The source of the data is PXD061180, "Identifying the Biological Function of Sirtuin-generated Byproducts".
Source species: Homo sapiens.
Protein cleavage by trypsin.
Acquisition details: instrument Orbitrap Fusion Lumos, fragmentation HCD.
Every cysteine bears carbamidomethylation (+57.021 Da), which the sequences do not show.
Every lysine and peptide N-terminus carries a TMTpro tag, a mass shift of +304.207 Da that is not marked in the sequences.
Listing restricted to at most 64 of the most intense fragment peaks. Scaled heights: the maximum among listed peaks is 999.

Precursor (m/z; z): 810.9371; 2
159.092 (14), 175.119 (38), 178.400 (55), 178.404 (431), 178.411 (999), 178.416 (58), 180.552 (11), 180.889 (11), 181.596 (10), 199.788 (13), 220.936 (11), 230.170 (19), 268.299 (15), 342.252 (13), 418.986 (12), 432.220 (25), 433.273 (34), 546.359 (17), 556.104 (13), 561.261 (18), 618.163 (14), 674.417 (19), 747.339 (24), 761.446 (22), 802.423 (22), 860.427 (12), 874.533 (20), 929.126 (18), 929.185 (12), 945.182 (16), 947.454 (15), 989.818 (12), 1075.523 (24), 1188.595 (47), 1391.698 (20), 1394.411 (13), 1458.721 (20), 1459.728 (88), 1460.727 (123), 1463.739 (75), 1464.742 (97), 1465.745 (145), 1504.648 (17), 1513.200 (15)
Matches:
- QLQSIWEQER (fairly confident, 90%)
Mods: only the fixed ones
Elemental formula: C65[13C]7H114N18[15N]2O22
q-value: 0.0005
Source protein: Phosphatidylinositol 4-kinase beta (PI4KB, Q9UBF8)
Protein positions: 581-590
Species: Homo sapiens
Neutral mass: 1619.860 Da
Residues whose order the peaks leave open: Q8-E9
Peak labels:
| m/z | ion |
|---|---|
| 1188.595 | y9 |
| 175.119 | y1 |
| 433.273 | b1 |
| 432.220 | y3 |
| 1075.523 | y8 |
| 747.339 | y5 |
| 761.446 | b4 |
| 802.423 | p-NH3 2+ |
| 874.533 | b5 |
| 674.417 | b3 |
| 561.261 | y4 |
| 546.359 | b2 |
| 947.454 | y7 |
| 159.092 | Imm-W |
| 860.427 | y6 |